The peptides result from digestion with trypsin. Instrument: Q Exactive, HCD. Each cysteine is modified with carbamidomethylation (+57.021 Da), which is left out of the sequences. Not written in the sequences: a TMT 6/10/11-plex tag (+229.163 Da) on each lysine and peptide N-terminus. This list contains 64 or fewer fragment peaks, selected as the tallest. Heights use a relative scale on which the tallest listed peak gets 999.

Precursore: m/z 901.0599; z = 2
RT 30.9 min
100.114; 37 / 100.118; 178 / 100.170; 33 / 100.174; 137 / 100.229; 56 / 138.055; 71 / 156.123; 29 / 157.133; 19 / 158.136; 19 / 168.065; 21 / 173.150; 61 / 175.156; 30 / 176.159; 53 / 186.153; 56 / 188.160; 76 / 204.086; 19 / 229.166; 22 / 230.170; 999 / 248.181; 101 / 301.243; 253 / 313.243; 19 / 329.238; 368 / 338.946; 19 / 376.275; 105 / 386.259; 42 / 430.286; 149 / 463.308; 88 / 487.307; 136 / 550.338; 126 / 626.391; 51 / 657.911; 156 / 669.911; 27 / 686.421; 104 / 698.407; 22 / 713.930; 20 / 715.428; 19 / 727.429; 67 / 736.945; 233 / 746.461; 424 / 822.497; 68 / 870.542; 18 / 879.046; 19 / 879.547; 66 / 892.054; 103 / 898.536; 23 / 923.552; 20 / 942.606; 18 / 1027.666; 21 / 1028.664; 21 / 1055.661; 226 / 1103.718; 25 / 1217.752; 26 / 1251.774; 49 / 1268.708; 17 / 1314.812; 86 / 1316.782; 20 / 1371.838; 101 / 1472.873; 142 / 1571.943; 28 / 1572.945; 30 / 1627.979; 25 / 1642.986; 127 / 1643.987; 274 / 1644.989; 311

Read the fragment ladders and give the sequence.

The precursor has m/z 901.0599 and charge 2+, which gives a neutral mass of 1800.105 Da.

Stepping through the y ions from the C-terminus, beginning from water plus a proton (19.018):
y1 376.275: +357.257 = K(+229.16)
y2 463.308: +87.033 = S
y3 550.338: +87.030 = S
y5 746.461: +196.123 = a gap that may be P + V (this step gives no order)
y6 1103.718: +357.257 = K(+229.16)
y? 1217.752: +114.034 = perhaps N, or G + G
y? 1314.812: +97.060 = P
y? 1371.838: +57.026 = G
y? 1472.873: +101.035 = T
From the last y ion up to MH+: 328.24 = V with the terminal +229.16

In the b series, reading runs from the N-terminus and begins at a proton (1.007):
b1 329.238: +328.231 = V with the terminal +229.16
b2 430.286: +101.048 = T
b3 487.307: +57.021 = G
b? 698.407: +211.100 = a gap that may be N + P (this step gives no order)
b? 1055.661: +357.254 = K(+229.16)
b? 1251.774: +196.113 = a gap that may be P + V (this step gives no order)
Subtracting water and the last b ion from MH+: 531.33 = an unresolved gap

These steps get as far as VTGP{114.034}K{196.113}SSK, leaving the gaps open.

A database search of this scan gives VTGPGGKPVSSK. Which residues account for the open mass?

GG accounts for the 114.034 gap (calc. 114.043).
PV accounts for the 196.113 gap (calc. 196.121).
Whole peptide: calculated 1800.108 Da, measured 1800.105.

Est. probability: 99%
Annotation: whole tag 230.170, a1 301.243, b1 329.238, y1 376.275, b2 430.286, y2 463.308, b3 487.307, y3 550.338, b9^2+ 626.391, y9^2+ 657.911, b10^2+ 669.911, y10^2+ 686.421, b6 698.407, y11^2+ 736.945, y5 746.461, parent-H2O^2+ 892.054, a7 1027.666, a7 isotope 1028.664, b7 1055.661, y6 1103.718, y8 1217.752, b9 1251.774, y9 1314.812, y10 1371.838, y11 1472.873